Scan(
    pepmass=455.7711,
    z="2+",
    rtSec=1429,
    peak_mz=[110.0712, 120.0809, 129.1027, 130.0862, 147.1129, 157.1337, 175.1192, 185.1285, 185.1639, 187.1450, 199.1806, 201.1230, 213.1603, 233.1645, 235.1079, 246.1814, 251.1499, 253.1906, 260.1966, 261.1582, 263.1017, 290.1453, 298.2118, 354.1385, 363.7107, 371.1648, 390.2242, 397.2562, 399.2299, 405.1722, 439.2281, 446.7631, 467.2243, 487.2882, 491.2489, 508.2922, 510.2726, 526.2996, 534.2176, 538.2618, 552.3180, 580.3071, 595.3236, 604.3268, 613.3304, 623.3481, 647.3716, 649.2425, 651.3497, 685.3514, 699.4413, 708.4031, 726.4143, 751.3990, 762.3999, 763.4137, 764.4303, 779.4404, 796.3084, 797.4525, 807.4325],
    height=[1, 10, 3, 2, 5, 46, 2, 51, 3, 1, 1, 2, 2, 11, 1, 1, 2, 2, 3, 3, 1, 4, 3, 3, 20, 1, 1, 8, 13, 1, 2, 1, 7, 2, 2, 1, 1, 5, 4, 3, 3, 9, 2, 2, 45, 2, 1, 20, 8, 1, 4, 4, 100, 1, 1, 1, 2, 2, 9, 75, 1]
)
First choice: IALSEHLK
How sure: secure
Modifications: none
Chemical formula: C41H71N11O12
Calculated mass: 909.5284 Da
Explained intensity: 79%
Backbone bonds with an ion: 7 of 7
Measured neutral mass: 909.528 Da
Fragment ions:
y6	726.4143
y7	797.4525
b2	185.1285
a2	157.1337
y5	613.3304
y6++	363.7107
y7++	399.2299
b6	651.3497
y3	397.2562
int(LSEH)	467.2243
y4	526.2996
y1	147.1129
y6-H2O	708.4031
int(SEH)	354.1385
y2	260.1966
y1-H2O	129.1027
b3	298.2118
y7-H2O	779.4404
a6	623.3481
int(LS)	201.1230
b7	764.4303
y5-H2O	595.3236
int(HL)	251.1499
y1-NH3	130.0862
precursor-H2O++	446.7631
y4-H2O	508.2922
immonium H	110.0712
y7-H2O++	390.2242

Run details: Experimental condition: run type: standard. How were the ions fragmented? By HCD. No biological sample was used; the peptides were synthesised.